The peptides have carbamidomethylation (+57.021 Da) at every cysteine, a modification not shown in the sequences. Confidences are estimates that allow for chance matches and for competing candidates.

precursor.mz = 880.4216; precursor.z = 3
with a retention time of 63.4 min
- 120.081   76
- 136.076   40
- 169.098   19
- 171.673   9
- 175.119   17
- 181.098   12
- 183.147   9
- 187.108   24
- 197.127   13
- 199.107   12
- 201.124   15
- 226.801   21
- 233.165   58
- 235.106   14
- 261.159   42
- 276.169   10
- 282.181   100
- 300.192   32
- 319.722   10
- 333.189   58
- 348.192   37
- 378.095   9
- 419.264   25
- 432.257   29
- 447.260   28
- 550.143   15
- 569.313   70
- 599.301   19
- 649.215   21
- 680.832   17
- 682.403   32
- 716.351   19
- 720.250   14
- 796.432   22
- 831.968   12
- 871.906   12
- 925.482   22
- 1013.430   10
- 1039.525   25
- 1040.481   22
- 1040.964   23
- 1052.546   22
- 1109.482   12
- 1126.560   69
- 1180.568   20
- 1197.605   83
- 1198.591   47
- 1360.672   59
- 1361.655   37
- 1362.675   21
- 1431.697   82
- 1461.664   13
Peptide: VSLFIDDM(ox)DGVAYASNNEIHVSAR (confidence 99%)
Precursor error: +3.6 ppm
Intensity explained: 75%
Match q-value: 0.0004
Order not fixed by the main ion series: V1-S2, I5-G10, N17-E18, S22-A23
Annotated peaks: 120.08 imm(F), 136.08 imm(Y), 169.10 b2-H2O, 175.12 y1, 187.11 b2, 201.12 int. SL, 233.17 int. LF-CO, 235.11 int. AY, 261.16 int. LF, 282.18 b3-H2O, 300.19 b3, 333.19 y3, 348.19 int. SLF, 378.10 int. DDM(ox), 419.26 a4, 432.26 y4, 447.26 b4, 569.31 y5, 599.30 y11++, 680.83 y12++, 682.40 y6, 716.35 y13++, 925.48 y8, 1039.53 y9, 1109.48 b10, 1126.56 y10, 1180.57 y11-NH3, 1197.61 y11, 1360.67 y12, 1431.70 y13

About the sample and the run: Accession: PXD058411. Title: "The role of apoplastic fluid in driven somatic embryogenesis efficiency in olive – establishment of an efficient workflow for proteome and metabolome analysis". Sample: Olea europaea subsp. europaea. Sample conditions: strain: cultivar Galega vulgar, embryogenic line; material: conditioned culture medium (secretome). The sample was digested using trypsin. Instrument used: Orbitrap Exploris 240.